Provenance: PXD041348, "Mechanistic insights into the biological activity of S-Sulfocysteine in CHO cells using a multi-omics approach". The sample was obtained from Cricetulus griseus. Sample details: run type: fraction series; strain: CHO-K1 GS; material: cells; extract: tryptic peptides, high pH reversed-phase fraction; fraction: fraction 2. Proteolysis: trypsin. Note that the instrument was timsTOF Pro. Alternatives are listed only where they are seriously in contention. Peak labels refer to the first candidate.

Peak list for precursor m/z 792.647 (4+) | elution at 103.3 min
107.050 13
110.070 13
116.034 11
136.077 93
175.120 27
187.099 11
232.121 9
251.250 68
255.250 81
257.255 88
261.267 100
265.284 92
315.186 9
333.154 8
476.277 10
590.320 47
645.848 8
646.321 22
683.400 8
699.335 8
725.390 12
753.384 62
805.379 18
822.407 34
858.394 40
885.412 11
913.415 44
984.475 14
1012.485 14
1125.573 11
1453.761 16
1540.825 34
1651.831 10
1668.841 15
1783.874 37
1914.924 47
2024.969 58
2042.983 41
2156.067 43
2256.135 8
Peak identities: 136.077 is imm(Y); 175.120 is y(1); 476.277 is b(2); 590.320 is b(3); 645.848 is y(8)++; 646.321 is y(5); 683.400 is int(SYK(tmtpro)); 725.390 is a(4); 753.384 is b(4); 858.394 is y(7); 913.415 is b(5); 1012.485 is b(6); 1125.573 is b(7); 1453.761 is y(9); 1651.831 is y(11)-NH3; 1668.841 is y(11); 1783.874 is y(12); 1914.924 is y(13); 2024.969 is y(14)-H2O; 2042.983 is y(14); 2156.067 is y(15)
Possible identities:
1) (tmtpro)-NGNYC(cam)VLQMDQSYK(tmtpro)PDENEVR (fairly confident, 90%)
Explained intensity: 51%; Cleavages seen: 14 of 20; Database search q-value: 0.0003; Source protein: Bifunctional purine biosynthesis protein ATIC (Atic, G3I1V4); Protein positions: 359-379; Protein's organism: Cricetulus griseus; Residues whose order the peaks leave open: N1-G2, Q11-S12, P15-D16, E17-V20